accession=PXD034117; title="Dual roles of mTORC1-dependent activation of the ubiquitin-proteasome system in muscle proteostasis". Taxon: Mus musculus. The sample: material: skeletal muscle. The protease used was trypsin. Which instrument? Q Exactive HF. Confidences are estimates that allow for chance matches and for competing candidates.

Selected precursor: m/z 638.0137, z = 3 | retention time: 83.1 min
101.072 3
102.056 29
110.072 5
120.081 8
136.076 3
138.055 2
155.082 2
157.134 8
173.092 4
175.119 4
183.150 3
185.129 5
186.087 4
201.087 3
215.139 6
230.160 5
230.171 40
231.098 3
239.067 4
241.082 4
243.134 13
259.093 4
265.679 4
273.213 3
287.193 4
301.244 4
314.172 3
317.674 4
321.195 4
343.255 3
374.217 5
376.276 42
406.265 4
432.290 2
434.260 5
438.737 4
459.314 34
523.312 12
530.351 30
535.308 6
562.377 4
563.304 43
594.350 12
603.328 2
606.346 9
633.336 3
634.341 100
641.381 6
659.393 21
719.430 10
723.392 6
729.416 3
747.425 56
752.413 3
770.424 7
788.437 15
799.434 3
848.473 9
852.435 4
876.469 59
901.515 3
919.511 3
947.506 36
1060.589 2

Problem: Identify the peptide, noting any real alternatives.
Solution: {"[+229.1629]-GFEALEALEEAM[+15.9949]K[+229.1629]": "99%"}

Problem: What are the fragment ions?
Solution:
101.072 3 none
102.056 29 imm(E)
110.072 5 none
120.081 8 imm(F)
136.076 3 none
138.055 2 none
155.082 2 none
157.134 8 int. AL-CO
173.092 4 int. EA-CO
175.119 4 none
183.150 3 none
185.129 5 int. AL
186.087 4 none
201.087 3 int. EA
215.139 6 int. LE-CO
230.160 5 none
230.171 40 whole tag
231.098 3 int. EE-CO
239.067 4 none
241.082 4 int. EE-H2O
243.134 13 int. LE
259.093 4 int. EE
265.679 4 none
273.213 3 none
287.193 4 b1+
301.244 4 none
314.172 3 int. EAL
317.674 4 none
321.195 4 none
343.255 3 none
374.217 5 none
376.276 42 y1+
406.265 4 a2+
432.290 2 none
434.260 5 b2+
438.737 4 none
459.314 34 y2-CH4SO+
523.312 12 y2+
530.351 30 y3-CH4SO+
535.308 6 a3+
562.377 4 none
563.304 43 b3+
594.350 12 y3+
603.328 2 none
606.346 9 a4+
633.336 3 none
634.341 100 b4+
641.381 6 none
659.393 21 y4-CH4SO+
719.430 10 a5+
723.392 6 y4+
729.416 3 b5-H2O+
747.425 56 b5+
752.413 3 none
770.424 7 none
788.437 15 y5-CH4SO+
799.434 3 none
848.473 9 a6+
852.435 4 y5+
876.469 59 b6+
901.515 3 y6-CH4SO+
919.511 3 a7+
947.506 36 b7+
1060.589 2 b8+

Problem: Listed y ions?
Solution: y1, y2, y3, y4 and y5.